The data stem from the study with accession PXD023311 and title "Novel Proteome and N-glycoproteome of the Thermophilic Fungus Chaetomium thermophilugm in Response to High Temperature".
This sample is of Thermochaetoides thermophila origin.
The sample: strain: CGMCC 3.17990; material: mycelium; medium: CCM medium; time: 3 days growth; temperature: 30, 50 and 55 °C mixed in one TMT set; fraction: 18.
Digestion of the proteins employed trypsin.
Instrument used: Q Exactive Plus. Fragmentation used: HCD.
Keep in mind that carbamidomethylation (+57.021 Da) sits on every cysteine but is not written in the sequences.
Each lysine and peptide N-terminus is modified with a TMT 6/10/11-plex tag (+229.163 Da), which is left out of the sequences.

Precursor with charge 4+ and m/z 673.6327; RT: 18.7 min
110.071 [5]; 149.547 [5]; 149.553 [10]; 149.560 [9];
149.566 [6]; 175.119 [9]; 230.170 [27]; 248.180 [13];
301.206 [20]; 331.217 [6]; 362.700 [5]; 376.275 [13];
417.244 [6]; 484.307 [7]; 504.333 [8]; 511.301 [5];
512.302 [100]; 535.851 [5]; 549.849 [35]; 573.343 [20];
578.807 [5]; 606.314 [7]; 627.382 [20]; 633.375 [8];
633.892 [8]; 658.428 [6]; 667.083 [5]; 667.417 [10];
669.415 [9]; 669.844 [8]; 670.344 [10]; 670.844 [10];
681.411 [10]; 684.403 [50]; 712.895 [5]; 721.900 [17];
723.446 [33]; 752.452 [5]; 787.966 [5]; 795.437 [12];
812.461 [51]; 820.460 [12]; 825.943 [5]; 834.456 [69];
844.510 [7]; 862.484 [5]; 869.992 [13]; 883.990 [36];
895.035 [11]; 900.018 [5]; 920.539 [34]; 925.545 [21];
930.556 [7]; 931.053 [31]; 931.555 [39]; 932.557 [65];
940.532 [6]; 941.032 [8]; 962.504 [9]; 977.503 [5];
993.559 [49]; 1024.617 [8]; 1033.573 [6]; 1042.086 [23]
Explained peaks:
- 175.119: y1
- 230.170: whole tag
- 301.206: b1
- 417.244: y3
- 484.307: a3
- 512.302: b3
- 627.382: y5
- 684.403: y6
- 712.895: b12-H2O²⁺
- 721.900: b12²⁺
- 795.437: y7-NH3
- 812.461: y7
- 825.943: b14-NH3²⁺
- 834.456: b14²⁺
- 883.990: b15²⁺
- 925.545: y8
- 940.532: b16²⁺
- 941.032: b16²⁺ M+1
- 993.559: y18²⁺
- 1024.617: y9
- 1033.573: y19-NH3²⁺
- 1042.086: y19²⁺
Call: APNPPPSPRPTTPQVIQGPIIER
Confidence: 99%
Calculated monoisotopic mass: 2690.5071 Da; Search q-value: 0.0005; Protein match: DUF8035 domain-containing protein (CTHT_0014550, G0S1R6); Position in protein: 150-172; Species: Chaetomium thermophilum
Another precursor seems to contribute: TLEPAKPAASAFK [z=3] - y1 376.275, b3 573.343, y4 681.411, y5 752.452, y7 920.539